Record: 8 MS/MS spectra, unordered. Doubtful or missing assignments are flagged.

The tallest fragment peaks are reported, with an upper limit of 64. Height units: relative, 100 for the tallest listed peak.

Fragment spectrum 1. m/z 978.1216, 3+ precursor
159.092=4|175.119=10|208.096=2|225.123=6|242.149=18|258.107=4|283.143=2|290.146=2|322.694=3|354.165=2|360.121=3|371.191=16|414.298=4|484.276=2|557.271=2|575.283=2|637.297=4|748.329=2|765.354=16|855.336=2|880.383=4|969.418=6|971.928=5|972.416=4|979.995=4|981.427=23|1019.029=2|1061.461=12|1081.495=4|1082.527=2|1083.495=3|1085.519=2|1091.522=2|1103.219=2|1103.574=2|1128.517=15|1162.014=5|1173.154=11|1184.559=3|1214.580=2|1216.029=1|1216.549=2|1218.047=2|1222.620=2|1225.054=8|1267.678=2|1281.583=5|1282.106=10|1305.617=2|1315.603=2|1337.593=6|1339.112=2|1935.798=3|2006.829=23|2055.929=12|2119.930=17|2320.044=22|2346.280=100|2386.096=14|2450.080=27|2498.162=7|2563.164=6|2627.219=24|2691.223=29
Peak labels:
175.119,y1
290.146,y2
637.297,y5
765.354,y6
880.383,y7
981.427,y8
1935.798,y17
2006.829,y18
2119.930,y19
2320.044,y21
1225.054,y22++
1281.583,y23++
2691.223,y24
242.149,b2
371.191,b3
484.276,b4
748.329,y6-NH3
2055.929,y19-CH4SO
1216.029,y22-H2O++
1216.549,y22-NH3++
2498.162,y23-CH4SO
2627.219,y24-CH4SO
1337.593,y24-NH3++
225.123,b2-NH3
354.165,b3-NH3
258.107,internal QE
Putative IDs:
1) LQELESLIANLGTGDEM[Oxidation]VTDQAFEDR plus a sodium ion in place of a proton (+21.982 Da), site not determined	0.90

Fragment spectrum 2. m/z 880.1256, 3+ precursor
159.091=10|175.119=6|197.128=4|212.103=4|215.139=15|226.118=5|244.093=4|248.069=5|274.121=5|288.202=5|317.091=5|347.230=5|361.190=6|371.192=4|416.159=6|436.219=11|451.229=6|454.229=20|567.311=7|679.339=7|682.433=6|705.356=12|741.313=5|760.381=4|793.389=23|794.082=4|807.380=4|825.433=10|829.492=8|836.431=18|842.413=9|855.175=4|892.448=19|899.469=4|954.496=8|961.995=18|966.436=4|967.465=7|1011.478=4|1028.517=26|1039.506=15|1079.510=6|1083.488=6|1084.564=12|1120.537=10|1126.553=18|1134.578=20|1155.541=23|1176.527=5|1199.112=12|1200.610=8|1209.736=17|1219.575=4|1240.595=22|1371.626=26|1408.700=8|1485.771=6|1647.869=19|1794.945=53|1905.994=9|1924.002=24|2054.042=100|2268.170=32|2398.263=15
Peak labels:
1647.869,y16
1794.945,y17
961.995,y18++
2054.042,y19
2268.170,y21
1134.578,y21++
371.192,b3
1905.994,y18-NH3
454.229,b4-H2O
567.311,b5-H2O
215.139,a2
Putative IDs:
1) EIQTLMQFGDTEIK[Methyl]ATAIDIATSK	0.20
2) EIQTLMQFGDTE[Methyl]IKATAIDIATSK	0.05

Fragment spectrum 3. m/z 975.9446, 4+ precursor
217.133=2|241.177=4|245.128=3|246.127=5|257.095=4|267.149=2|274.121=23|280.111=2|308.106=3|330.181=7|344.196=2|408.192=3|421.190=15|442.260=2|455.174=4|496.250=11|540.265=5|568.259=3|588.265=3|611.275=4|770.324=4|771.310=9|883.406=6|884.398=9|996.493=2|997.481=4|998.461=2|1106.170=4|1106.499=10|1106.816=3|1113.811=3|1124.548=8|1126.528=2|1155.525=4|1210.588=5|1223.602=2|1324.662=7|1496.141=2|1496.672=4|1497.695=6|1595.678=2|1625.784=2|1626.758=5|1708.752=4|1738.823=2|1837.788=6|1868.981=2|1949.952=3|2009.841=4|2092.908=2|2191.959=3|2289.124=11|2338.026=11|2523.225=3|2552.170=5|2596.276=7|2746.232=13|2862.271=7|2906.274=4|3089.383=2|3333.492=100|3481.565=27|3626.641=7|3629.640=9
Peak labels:
496.250,y4
770.324,y6
883.406,y7
996.493,y8
1124.548,y9
1223.602,y10
1324.662,y11
1738.823,y15
2552.170,y23
2746.232,y25
3089.383,y28
3333.492,y30
274.121,b2
421.190,b3
568.259,b4
1155.525,b9
246.127,a2
540.265,a4
217.133,internal FP-CO
245.128,internal FP
280.111,internal C[Carbamidomethyl]F-CO
308.106,internal C[Carbamidomethyl]F
344.196,internal PFV
455.174,internal C[Carbamidomethyl]FF
588.265,internal PFVEN[Deamidated]
Putative IDs:
1) LC[Carbamidomethyl]FFPFVEN[Deamidated]GHSESSGQTHLEGDTVQIIC[Carbamidomethyl]NTGYR	0.40

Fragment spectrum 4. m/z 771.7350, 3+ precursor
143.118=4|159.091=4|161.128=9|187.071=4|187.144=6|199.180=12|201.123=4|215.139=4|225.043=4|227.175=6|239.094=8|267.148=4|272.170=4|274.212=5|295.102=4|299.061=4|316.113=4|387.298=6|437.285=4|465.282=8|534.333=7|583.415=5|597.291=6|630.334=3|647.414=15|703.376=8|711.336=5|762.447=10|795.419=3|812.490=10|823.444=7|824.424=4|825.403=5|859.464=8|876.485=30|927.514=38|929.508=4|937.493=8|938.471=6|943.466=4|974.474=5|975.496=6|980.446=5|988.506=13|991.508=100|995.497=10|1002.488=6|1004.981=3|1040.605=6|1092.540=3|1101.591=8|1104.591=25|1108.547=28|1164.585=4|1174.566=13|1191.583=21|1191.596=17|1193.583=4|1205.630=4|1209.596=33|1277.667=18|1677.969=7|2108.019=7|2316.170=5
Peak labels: none
Putative IDs: not identified

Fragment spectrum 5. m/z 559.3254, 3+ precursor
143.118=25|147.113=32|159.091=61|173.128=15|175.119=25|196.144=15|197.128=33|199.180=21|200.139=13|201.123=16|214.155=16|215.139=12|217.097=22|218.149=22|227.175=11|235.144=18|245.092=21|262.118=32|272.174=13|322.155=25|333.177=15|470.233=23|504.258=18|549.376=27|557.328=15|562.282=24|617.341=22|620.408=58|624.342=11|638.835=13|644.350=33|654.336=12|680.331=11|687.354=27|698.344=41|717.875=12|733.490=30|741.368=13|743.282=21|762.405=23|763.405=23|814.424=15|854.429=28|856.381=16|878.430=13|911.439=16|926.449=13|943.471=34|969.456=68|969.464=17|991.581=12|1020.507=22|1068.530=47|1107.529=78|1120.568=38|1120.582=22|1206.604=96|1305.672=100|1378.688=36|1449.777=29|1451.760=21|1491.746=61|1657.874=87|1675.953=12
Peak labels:
147.113,y1
549.376,y4
620.408,y5
733.490,y6
991.581,y8
557.328,b5
814.424,b7
943.471,b8
926.449,b8-NH3
1675.953,precursor
Putative IDs:
1) KVESLQEEIAFLK[Methyl]K	0.35

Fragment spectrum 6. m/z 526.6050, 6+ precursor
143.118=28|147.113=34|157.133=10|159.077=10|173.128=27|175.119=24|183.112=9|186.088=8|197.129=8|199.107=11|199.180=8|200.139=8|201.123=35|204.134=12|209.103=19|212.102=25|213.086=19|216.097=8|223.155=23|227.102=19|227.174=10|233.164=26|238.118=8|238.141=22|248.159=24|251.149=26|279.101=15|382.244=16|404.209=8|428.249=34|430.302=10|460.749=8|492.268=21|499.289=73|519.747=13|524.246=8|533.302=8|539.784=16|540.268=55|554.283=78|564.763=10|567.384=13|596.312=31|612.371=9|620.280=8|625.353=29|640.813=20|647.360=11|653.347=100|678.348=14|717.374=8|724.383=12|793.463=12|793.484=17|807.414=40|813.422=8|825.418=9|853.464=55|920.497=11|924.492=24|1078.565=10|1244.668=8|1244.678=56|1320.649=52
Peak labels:
147.113,y1
492.268,y4
807.414,y7
404.209,y7++
920.497,y8
460.749,y8++
1078.565,y10
539.784,y10++
428.249,b4
499.289,b5
612.371,b6
1244.678,y12-H2O
Putative IDs:
1) K[Methyl]VADALTNAVAHVDDM[Oxidation]PNALSALSDLHAHK	0.25
2) K[Methyl]VADALTNAVAHVDDMP[Oxidation]NALSALSDLHAHK	0.10

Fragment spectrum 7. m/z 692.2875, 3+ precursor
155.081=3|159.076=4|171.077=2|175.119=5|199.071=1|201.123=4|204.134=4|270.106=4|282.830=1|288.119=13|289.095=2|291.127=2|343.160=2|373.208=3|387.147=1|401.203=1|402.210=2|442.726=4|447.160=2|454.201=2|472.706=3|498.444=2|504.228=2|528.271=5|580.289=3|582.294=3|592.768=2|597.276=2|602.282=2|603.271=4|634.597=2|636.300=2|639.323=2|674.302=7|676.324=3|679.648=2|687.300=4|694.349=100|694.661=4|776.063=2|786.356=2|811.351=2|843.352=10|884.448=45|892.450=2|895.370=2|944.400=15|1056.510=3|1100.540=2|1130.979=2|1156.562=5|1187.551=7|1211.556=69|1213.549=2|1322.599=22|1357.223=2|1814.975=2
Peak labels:
175.119,y1
843.352,y6
944.400,y7
472.706,y7++
1211.556,y10
159.076,b2
597.276,y10-H2O++
1322.599,y11-NH3
270.106,b3-NH3
Putative IDs:
1) TGQC[Carbamidomethyl]EC[Carbamidomethyl]QPGITGQH[Carbamidomethyl]C[Carbamidomethyl]ER	0.35

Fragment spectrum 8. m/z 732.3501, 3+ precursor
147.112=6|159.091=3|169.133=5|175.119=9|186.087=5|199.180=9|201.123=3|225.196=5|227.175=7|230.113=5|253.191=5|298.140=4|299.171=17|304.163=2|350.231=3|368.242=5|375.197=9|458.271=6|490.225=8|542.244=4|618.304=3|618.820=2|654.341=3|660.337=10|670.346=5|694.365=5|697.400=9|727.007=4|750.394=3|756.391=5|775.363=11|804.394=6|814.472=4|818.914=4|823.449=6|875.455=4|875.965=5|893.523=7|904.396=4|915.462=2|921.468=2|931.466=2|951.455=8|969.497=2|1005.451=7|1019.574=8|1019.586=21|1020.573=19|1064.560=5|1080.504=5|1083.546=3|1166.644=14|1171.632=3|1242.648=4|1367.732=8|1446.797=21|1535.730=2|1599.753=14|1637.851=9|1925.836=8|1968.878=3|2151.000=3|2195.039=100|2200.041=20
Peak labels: none
Putative IDs: unknown

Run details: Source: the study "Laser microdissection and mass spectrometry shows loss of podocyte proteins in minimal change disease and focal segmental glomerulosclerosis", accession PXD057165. The analysed material came from Homo sapiens. Protease for the digest: trypsin. The instrument used was Q Exactive.